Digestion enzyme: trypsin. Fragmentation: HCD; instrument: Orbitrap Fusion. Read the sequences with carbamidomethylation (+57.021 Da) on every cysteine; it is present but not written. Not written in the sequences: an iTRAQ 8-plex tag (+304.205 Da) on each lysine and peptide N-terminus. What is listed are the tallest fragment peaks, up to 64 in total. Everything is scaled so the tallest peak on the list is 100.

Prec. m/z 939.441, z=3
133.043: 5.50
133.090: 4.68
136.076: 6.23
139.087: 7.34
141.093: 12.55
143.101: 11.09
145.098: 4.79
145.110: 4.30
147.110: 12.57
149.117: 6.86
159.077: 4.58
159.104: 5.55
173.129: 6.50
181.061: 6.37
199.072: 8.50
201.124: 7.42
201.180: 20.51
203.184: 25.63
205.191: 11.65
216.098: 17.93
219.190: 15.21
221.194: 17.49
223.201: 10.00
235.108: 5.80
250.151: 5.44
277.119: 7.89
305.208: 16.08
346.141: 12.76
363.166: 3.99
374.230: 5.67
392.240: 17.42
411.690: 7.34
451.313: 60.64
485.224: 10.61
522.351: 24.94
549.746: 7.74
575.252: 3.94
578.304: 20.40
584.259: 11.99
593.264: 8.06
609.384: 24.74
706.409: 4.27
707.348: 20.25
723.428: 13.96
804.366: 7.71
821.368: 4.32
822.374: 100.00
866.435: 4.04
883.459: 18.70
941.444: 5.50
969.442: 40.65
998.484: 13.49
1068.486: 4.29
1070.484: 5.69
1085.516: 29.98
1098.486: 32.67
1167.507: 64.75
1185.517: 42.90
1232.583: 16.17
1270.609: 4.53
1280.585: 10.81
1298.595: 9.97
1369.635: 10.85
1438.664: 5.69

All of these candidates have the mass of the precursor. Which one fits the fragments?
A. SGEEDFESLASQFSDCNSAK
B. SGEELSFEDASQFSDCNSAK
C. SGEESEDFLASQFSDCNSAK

Candidate A, SGEEDFESLASQFSDCNSAK. Matched b and y ion counts: 17 for A, 13 for B and 14 for C.

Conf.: confident
Fragment annotation:
| m/z | ion |
|---|---|
| 133.043 | C(cam) immonium |
| 159.077 | internal-AS |
| 173.129 | internal-SL-CO |
| 201.124 | internal-SL |
| 216.098 | internal-SQ |
| 235.108 | internal-FS |
| 277.119 | internal-FE |
| 305.208 | tag ion |
| 363.166 | internal-SQF |
| 392.240 | b1 |
| 451.313 | y1 |
| 522.351 | y2 |
| 578.304 | b3 |
| 609.384 | y3 |
| 707.348 | b4 |
| 723.428 | y4 |
| 804.366 | b5-H2O |
| 822.374 | b5 |
| 866.435 | y5-NH3 |
| 883.459 | y5 |
| 941.444 | a6 |
| 969.442 | b6 |
| 998.484 | y6 |
| 1068.486 | y7-NH3 |
| 1070.484 | a7 |
| 1085.516 | y7 |
| 1098.486 | b7 |
| 1167.507 | b8-H2O |
| 1185.517 | b8 |
| 1232.583 | y8 |
| 1270.609 | a9 |
| 1280.585 | b9-H2O |
| 1298.595 | b9 |
| 1369.635 | b10 |
| 1438.664 | b11-H2O |